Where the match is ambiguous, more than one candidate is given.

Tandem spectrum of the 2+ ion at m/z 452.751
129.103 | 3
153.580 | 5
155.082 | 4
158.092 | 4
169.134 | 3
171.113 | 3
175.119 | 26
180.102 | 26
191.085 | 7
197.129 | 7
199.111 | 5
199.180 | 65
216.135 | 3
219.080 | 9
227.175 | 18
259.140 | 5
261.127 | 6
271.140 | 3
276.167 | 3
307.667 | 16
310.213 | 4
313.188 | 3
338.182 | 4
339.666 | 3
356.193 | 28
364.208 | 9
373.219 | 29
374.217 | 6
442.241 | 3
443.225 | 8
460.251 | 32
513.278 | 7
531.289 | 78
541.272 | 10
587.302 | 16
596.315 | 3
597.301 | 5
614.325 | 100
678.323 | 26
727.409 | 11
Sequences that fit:
1. LLM[Oxidation]ASPTR (confidence 99%)
Modifications: oxidation on M3; Elemental formula: C38H69N11O12S; Calculated monoisotopic mass: 903.4848 Da; Intensity explained: 76%; Source protein: Importin-4 (IPO4, Q8TEX9)
Peaks accounted for:
| m/z | ion |
|---|---|
| 175.119 | y1 |
| 276.167 | y2 |
| 373.219 | y3 |
| 460.251 | y4 |
| 531.289 | y5 |
| 678.323 | y6 |
| 339.666 | y6++ |
| 227.175 | b2 |
| 158.092 | y1-NH3 |
| 259.140 | y2-NH3 |
| 442.241 | y4-H2O |
| 443.225 | y4-NH3 |
| 513.278 | y5-H2O |
| 614.325 | y6-CH4SO |
| 307.667 | y6-CH4SO++ |
| 727.409 | y7-CH4SO |
| 310.213 | b3-CH4SO |
| 199.180 | a2 |
| 191.085 | internal-M[Oxidation]A-CO |
| 219.080 | internal-M[Oxidation]A |
| 261.127 | internal-LM[Oxidation] |

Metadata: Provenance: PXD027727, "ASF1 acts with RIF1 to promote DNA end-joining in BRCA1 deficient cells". Source species: Homo sapiens. Tandem affinity purification-mass spectrometry was used to find proteins bound to RIF1, a DNA end-joining factor acting downstream of 53BP1. SFB-tagged endogenous RIF1 (CRISPR knock-in) was purified from soluble and chromatin fractions of 293T cells. Reverse purifications used overexpressed SFB-tagged ASF1A or ASF1B. Recorded for this sample: strain: HEK293T; material: cells; genotype: overexpression of SFB-tagged ASF1B; treatment: bait: SFB-ASF1B; extract: tandem affinity purification. Digestion of the proteins employed trypsin. Mass spectrometer: Q Exactive HF. Fragmentation method: HCD.